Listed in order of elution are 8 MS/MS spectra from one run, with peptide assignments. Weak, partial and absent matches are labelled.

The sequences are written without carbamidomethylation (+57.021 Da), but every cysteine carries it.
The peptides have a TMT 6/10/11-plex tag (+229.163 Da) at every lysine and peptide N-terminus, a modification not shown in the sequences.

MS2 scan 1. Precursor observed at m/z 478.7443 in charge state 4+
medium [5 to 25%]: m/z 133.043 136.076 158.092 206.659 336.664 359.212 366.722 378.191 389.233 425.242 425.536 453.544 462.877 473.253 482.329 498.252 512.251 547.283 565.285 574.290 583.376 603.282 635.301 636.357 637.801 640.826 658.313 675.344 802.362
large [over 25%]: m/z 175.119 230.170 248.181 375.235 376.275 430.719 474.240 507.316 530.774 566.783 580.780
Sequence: EDETRYHNEMK as its M+2 isotope - 0.99
PTMs: only the fixed ones | Chemical formula: C75[13C]8H130N20[15N]2O27S | Source protein: Transcription factor A, mitochondrial (TFAM, Q00059) | Position in protein: 206-216
Ion assignments: 136.076: Imm-Y, 230.170: cleaved tag, 359.212: b1, 376.275: y1, 425.536: b8+++, 430.719: b5++, 474.240: b2, 507.316: y2, 512.251: b6++, 580.780: b7++, 603.282: b3, 636.357: y3, 637.801: b8++

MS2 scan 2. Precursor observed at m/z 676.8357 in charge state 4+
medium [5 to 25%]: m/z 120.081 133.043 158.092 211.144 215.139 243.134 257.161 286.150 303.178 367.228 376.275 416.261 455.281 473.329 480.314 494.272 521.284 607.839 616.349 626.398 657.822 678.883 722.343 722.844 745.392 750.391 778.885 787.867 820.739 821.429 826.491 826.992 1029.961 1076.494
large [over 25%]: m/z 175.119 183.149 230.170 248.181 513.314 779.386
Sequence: LETCFLRYEDEECTLPIAGR as its M+3 isotope - 0.90
PTMs: only the fixed ones | Chemical formula: C114[13C]4H186N29[15N]O38S2 | Source protein: Fibrillin-1 (FBN1, P35555) | Position in protein: 955-974
Ion assignments: 120.081: Imm-F, 133.043: Imm-C(cam), 158.092: y1-NH3, 175.119: y1, 230.170: cleaved tag, 257.161: y5++, 286.150: y3-NH3, 303.178: y3, 416.261: y4, 513.314: y5, 626.398: y6, 778.885: b10++, 779.386: b10++ isotope, 1029.961: b14-NH3++

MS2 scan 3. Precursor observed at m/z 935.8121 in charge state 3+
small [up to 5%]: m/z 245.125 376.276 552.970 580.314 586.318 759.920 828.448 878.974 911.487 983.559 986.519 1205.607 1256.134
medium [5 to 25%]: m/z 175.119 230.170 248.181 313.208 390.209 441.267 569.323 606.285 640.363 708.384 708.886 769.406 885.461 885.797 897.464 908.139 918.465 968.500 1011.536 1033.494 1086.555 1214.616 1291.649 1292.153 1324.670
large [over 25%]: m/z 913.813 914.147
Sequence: M[Oxidation]QQAEQALQDILRDAQISEGASR as its M+2 isotope - 0.70; else M[Oxidation]QQAEQALQ[Deamidated]DILRDAQISEGASR as its M+1 isotope - 0.10; else M[Oxidation]QQAEQ[Deamidated]ALQDILRDAQISEGASR as its M+1 isotope - 0.05
Source protein: Laminin subunit gamma-2 (LAMC2, Q13753) | Position in protein: 653-675
Ion assignments under the best match: 175.119: y1, 230.170: cleaved tag, 245.125: y2-NH3, 390.209: y4, 441.267: b2-CH4SO, 569.323: b3-CH4SO, 606.285: y6, 640.363: b4-CH4SO, 708.384: y13++, 708.886: y13++ isotope, 769.406: b5-CH4SO, 897.464: b6-CH4SO, 913.813: precursor-CH4SO+++, 914.147: precursor-CH4SO+++ isotope, 918.465: y9, 968.500: b7-CH4SO, 1033.494: y10, 1205.607: y22-NH3++, 1324.670: b10-CH4SO

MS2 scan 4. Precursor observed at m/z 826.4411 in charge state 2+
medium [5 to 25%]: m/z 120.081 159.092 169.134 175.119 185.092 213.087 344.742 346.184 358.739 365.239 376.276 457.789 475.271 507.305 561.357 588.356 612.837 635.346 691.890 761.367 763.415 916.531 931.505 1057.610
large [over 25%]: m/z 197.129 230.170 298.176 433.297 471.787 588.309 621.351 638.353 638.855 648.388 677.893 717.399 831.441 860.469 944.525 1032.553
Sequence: AEMEAVFLENLR as its M+1 isotope - 0.50
Ion assignments: 120.081: Imm-F, 175.119: y1, 230.170: cleaved tag, 761.367: b5, 944.525: y8-NH3

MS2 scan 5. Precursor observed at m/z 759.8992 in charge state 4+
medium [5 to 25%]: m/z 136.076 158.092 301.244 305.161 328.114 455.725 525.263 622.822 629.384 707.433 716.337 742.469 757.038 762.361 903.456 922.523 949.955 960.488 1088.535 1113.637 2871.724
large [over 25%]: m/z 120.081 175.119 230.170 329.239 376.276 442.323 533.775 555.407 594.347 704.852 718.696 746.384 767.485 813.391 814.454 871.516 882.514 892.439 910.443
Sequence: VILPDDVRDFIDNLDRPPGSSYFR as its M+1 isotope - 0.99
PTMs: only the fixed ones | Chemical formula: C134[13C]4H212N35[15N]O41 | Source protein: Rab-like protein 6 (RABL6, Q3YEC7) | Position in protein: 185-208
Ion assignments: 120.081: Imm-F, 136.076: Imm-Y, 158.092: y1-NH3, 175.119: y1, 230.170: cleaved tag, 301.244: a1, 305.161: y2-NH3, 328.114: int PDD, 329.239: b1, 442.323: b2, 455.725: y8++, 525.263: y9-NH3++, 533.775: y9++, 555.407: b3, 704.852: y12++, 716.337: y6, 718.696: y18+++, 757.038: y19+++, 762.361: y13++, 767.485: b5, 813.391: y7, 814.454: b12++, 882.514: b6, 892.439: y15++, 910.443: y8, 949.955: y16++

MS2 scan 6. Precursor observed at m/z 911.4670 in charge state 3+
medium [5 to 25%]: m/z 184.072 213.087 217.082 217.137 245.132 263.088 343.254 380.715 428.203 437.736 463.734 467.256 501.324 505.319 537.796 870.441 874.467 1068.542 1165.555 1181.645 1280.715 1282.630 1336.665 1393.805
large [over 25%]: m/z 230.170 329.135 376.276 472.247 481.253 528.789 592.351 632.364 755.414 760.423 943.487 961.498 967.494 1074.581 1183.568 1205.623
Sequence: LTGMQNSLMMLVDTPDYSEK as its M+1 isotope - 0.99
PTMs: only the fixed ones | Chemical formula: C112[13C]8H197N25[15N]2O38S3 | Source protein: Conserved oligomeric Golgi complex subunit 7 (COG7, P83436) | Position in protein: 154-173
Ion assignments: 213.087: int PD, 217.082: int DT, 217.137: int LM-CO, 230.170: cleaved tag, 245.132: int LM, 263.088: int MM, 343.254: b1, 376.276: y1, 501.324: b3, 505.319: y2, 592.351: y3, 632.364: b4, 755.414: y4, 760.423: b5, 870.441: y5, 874.467: b6, 943.487: b7-H2O, 961.498: b7, 967.494: y6, 1068.542: y7, 1074.581: b8, 1165.555: y8-H2O, 1183.568: y8, 1205.623: b9, 1282.630: y9, 1336.665: b10

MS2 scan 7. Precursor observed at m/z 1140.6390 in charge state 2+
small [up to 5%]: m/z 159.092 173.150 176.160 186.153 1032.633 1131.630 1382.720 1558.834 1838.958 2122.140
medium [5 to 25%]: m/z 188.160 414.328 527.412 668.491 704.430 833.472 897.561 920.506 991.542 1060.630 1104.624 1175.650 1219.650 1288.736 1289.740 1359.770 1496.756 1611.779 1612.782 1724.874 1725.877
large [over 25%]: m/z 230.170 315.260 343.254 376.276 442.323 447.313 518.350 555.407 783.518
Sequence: LVILDNYDLASEWAAK as its M+1 isotope - 0.99
PTMs: only the fixed ones | Chemical formula: C100[13C]8H169N21[15N]2O30 | Source protein: Glucosamine-6-phosphate deaminase 2 (GNPDA2, Q8TDQ7) | Position in protein: 3-18
Ion assignments: 159.092: Imm-W, 230.170: cleaved tag, 315.260: a1, 343.254: b1, 376.276: y1, 414.328: a2, 442.323: b2, 447.313: y2, 518.350: y3, 527.412: a3, 555.407: b3, 668.491: b4, 704.430: y4, 783.518: b5, 833.472: y5, 897.561: b6, 920.506: y6, 991.542: y7, 1032.633: a7, 1060.630: b7, 1104.624: y8, 1131.630: precursor-NH3++, 1175.650: b8, 1219.650: y9, 1288.736: b9, 1289.740: b9 isotope, 1359.770: b10, 1382.720: y10, 1496.756: y11, 1611.779: y12, 1612.782: y12 isotope, 1724.874: y13, 1725.877: y13 isotope

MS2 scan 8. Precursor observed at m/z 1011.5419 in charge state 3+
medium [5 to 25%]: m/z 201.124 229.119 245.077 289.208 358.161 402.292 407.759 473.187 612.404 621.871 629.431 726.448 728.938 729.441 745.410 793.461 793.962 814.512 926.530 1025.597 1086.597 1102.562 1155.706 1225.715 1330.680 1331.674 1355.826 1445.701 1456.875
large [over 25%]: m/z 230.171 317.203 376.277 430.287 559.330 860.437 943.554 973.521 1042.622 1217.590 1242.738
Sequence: SIEWDLEDLDETISIVEANPRK as its M+2 isotope - 0.99
PTMs: only the fixed ones | Chemical formula: C128[13C]8H218N30[15N]2O45 | Source protein: Syntaxin-6 (STX6, O43752) | Position in protein: 56-77
Ion assignments: 201.124: int IS, 229.119: int DL, 230.171: cleaved tag, 245.077: int ED, 289.208: a1, 317.203: b1, 358.161: int DLE, 376.277: y1, 402.292: a2, 407.759: y5++, 430.287: b2, 473.187: int DLED, 559.330: b3, 612.404: y3-NH3, 621.871: y9++, 629.431: y3, 726.448: y4-NH3, 728.938: y11++, 729.441: y11++ isotope, 745.410: b4, 793.461: y12++, 793.962: y12++ isotope, 814.512: y5, 860.437: b5, 926.530: y6-NH3, 943.554: y6, 973.521: b6, 1025.597: y7-NH3, 1042.622: y7, 1102.562: b7, 1155.706: y8, 1217.590: b8, 1225.715: y9-NH3, 1242.738: y9, 1330.680: b9, 1331.674: b9 isotope, 1355.826: y10, 1445.701: b10, 1456.875: y11

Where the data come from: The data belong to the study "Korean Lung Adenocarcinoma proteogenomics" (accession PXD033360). Species of origin: Homo sapiens. Digestion was done with trypsin. Instrument used: Q Exactive. Fragmentation used: HCD.